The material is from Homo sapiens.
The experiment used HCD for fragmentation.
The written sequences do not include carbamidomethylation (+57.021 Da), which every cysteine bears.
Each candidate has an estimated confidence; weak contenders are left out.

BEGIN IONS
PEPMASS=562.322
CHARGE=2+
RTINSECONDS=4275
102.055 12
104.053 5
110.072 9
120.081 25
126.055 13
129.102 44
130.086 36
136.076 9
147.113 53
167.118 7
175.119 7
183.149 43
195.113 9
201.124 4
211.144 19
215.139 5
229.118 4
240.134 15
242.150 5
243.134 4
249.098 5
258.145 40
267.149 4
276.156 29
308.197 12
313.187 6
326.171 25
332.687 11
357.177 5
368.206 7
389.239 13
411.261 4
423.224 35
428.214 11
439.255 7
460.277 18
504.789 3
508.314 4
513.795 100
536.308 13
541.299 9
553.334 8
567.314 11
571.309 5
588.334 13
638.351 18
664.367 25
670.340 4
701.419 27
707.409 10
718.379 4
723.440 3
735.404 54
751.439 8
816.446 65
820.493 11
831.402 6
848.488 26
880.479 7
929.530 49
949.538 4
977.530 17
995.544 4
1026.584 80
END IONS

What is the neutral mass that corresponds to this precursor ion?
First m/z − 1.00728, then × 2: 1122.629 Da.

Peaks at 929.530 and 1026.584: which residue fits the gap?
The residue matching the gap of 97.054 is proline (P), residue mass 97.053.

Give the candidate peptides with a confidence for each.
1. PPLDLQALEK	99%

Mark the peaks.
102.055,imm E
129.102,y(1)-H2O
130.086,y(1)-NH3
147.113,y(1)
167.118,a(2)
183.149,internal PL-CO
195.113,b(2)
201.124,internal LD-CO
211.144,internal PL
215.139,internal LE-CO
229.118,internal LD
242.150,internal LQ
243.134,internal LE
258.145,y(2)-H2O
276.156,y(2)
308.197,b(3)
313.187,internal LQA
326.171,internal PLD
357.177,internal DLQ
389.239,y(3)
423.224,b(4)
428.214,internal DLQA
439.255,internal PLDL
460.277,y(4)
504.789,y(9)-H2O^2
508.314,a(5)
513.795,y(9)^2
536.308,b(5)
567.314,internal PLDLQ
571.309,y(5)-NH3
588.334,y(5)
638.351,internal PLDLQA
664.367,b(6)
701.419,y(6)
707.409,a(7)
718.379,b(7)-NH3
735.404,b(7)
816.446,y(7)
820.493,a(8)
848.488,b(8)
929.530,y(8)
949.538,a(9)
977.530,b(9)
1026.584,y(9)